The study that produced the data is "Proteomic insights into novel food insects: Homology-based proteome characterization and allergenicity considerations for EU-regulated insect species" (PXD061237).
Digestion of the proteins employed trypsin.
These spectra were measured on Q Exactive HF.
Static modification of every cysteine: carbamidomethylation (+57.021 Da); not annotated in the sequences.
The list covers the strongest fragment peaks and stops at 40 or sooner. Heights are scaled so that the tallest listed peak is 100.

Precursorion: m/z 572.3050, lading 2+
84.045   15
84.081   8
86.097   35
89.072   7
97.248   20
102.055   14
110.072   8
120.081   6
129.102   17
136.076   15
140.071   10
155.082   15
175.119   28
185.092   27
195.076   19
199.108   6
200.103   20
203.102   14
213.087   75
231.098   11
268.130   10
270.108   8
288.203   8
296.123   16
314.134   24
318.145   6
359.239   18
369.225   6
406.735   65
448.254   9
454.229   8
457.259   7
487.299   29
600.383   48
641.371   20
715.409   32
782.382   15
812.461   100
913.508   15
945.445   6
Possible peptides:
  ETTPDIQALR [high]
Molecular formula: C48H82N14O18
Bonds covered: 8 of 9
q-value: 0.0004
Measured neutral mass: 1142.595 Da
Ion assignments: 812.461 (y7) | 213.087 (b2-H2O) | 406.735 (y7(2+)) | 600.383 (y5) | 86.097 (imm(L/I)) | 715.409 (y6) | 487.299 (y4) | 175.119 (y1) | 314.134 (b3-H2O) | 200.103 (internal QA) | 359.239 (y3) | 913.508 (y8) | 84.045 (imm(E-H2O)) | 102.055 (a1) | 203.102 (a2) | 231.098 (b2) | 448.254 (y8-H2O(2+)) | 454.229 (internal PDIQ) | 288.203 (y2) | 457.259 (y8(2+)) | 199.108 (internal TP)